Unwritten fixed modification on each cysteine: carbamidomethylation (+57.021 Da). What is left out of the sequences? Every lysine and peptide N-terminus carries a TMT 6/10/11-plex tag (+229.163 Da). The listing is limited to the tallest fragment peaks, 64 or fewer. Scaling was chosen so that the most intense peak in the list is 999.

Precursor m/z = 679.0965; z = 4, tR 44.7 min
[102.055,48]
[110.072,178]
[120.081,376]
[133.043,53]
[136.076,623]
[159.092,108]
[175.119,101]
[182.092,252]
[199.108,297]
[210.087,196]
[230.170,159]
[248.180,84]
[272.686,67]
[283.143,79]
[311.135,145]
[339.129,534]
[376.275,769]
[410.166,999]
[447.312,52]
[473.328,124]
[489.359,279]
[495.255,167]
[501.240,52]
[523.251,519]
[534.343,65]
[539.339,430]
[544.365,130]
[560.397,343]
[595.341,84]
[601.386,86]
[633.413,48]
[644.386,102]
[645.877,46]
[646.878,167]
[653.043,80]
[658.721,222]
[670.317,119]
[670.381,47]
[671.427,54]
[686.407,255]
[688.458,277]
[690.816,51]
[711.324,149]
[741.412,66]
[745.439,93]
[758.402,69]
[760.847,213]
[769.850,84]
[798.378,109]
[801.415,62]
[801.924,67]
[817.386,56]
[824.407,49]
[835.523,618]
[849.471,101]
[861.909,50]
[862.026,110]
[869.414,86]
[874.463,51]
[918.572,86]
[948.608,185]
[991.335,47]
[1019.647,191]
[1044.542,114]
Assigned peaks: 376.28 is y1; 539.34 is y2; 686.41 is y3; 849.47 is y4; 595.34 is b3; 758.40 is b4; 690.82 is b9++; 769.85 is b11++; 861.91 is b13++; 760.85 is b11-H2O++; 817.39 is b12-H2O++; 102.06 is imm E; 110.07 is imm H; 120.08 is imm F; 136.08 is imm Y; 230.17 is intact tag
What it could be:
- HDIYYNTEDGTLAAAYFYK (confidence 0.99)
Mods: only the fixed ones
Chemical formula: C121[13C]8H183N25[15N]2O37
Share of listed intensity explained: 31%
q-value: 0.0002
Protein's organism: Oceanidesulfovibrio marinus

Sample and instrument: Sample source (organism): Oceanidesulfovibrio marinus. Sample details: run type: fraction series; strain: CS1; material: cells. Digest: trypsin. Fragmentation: HCD; instrument: Q Exactive Plus.